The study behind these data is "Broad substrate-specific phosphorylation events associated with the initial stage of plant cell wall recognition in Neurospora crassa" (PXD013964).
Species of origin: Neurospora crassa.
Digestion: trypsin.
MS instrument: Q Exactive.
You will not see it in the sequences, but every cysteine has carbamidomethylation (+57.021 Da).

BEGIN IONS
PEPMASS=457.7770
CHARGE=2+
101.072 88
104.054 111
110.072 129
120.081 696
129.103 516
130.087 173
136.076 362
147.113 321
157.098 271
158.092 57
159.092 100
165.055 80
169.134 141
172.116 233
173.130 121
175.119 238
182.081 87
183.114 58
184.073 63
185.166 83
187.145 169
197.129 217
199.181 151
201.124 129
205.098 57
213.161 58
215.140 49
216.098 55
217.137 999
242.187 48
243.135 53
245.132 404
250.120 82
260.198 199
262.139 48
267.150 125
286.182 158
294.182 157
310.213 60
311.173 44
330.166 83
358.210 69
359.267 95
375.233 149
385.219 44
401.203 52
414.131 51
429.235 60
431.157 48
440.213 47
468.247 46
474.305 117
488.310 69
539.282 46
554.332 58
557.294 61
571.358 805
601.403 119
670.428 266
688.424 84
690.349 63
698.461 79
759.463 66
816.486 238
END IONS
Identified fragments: 175.119 is y1 +R; 375.233 is y3 +LS; 474.305 is y4 +V; 571.358 is y5 +P; 286.182 is y5²⁺; 670.428 is y6 +V; 245.132 is b2 +MI; 158.092 is y1-NH3; 358.210 is y3-NH3; 554.332 is y5-NH3; 217.137 is a2; 310.213 is IVP internal; 104.054 is immonium M
Likeliest peptide: MIVPVLSR
Chance of being right: 99%
Other possibilities: none
Monoisotopic mass: 913.5419 Da; Backbone bonds with an ion: 5 of 7; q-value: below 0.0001; Protein: Dihydrolipoyllysine-residue acetyltransferase component of pyruvate dehydrogenase complex, mitochondrial (mrp-3, P20285); Residues: 1-8; Observed mass: 913.539 Da; Residues whose order the peaks leave open: M1-I2, L6-S7